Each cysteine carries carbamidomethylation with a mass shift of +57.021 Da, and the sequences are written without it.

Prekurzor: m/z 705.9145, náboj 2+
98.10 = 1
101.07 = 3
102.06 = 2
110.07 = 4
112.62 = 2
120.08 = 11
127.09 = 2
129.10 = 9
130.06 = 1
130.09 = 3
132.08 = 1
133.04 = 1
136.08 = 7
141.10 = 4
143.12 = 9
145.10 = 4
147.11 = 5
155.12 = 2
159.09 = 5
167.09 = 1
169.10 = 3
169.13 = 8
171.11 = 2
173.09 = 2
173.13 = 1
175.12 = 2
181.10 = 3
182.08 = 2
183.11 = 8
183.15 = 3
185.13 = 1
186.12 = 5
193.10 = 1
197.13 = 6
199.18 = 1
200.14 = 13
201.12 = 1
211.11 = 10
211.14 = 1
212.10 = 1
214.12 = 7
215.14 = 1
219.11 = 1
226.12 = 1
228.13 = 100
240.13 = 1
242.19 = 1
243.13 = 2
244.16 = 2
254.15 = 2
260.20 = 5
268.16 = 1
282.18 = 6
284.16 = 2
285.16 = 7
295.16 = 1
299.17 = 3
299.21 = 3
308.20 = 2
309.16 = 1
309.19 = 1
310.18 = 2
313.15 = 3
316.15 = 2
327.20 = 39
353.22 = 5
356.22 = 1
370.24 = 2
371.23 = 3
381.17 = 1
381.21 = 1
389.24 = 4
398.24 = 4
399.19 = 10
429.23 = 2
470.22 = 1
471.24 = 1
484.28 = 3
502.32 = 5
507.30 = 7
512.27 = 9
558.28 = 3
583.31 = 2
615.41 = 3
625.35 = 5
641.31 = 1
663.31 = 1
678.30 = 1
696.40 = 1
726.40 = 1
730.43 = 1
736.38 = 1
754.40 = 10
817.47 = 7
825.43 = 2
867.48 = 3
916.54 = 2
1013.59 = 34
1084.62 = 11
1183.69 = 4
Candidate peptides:
#1 LNVAPVSDIIEIK (confidence 0.99)
Elemental formula: C64H111N15O20; Theoretical neutral mass: 1409.8130 Da; Intensity explained: 74%; Order taken from the database: L1-N2
Peak annotations: 147.11 y1 +K, 260.20 y2 +I, 389.24 y3 +E, 502.32 y4 +I, 615.41 y5 +I, 730.43 y6 +D, 817.47 y7 +S, 916.54 y8 +V, 1013.59 y9 +P, 507.30 y9++, 1084.62 y10 +A, 1183.69 y11 +V, 228.13 b2 +LN, 327.20 b3 +V, 398.24 b4 +A, 129.10 y1-H2O, 130.09 y1-NH3, 242.19 y2-H2O, 371.23 y3-H2O, 211.11 b2-NH3, 309.19 b3-H2O, 310.18 b3-NH3, 381.21 b4-NH3, 200.14 a2, 299.21 a3, 370.24 a4, 141.10 int AP-CO, 143.12 int VA-CO, 169.10 int AP, 169.13 int PV-CO, 171.11 int VA, 186.12 int NV-CO, 197.13 int PV, 214.12 int NV, 215.14 int IE-CO, 243.13 int IE, 268.16 int VAP, 284.16 int PVS, 285.16 int NVA, 316.15 int SDI, 356.22 int IIE, 399.19 int PVSD, 429.23 int SDII, 471.24 int DIIE, 512.27 int PVSDI, 625.35 int PVSDII, 102.06 imm(E)

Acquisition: Sample conditions: material: liver. The peptides result from digestion with trypsin. Tandem mass spectra were obtained by HCD.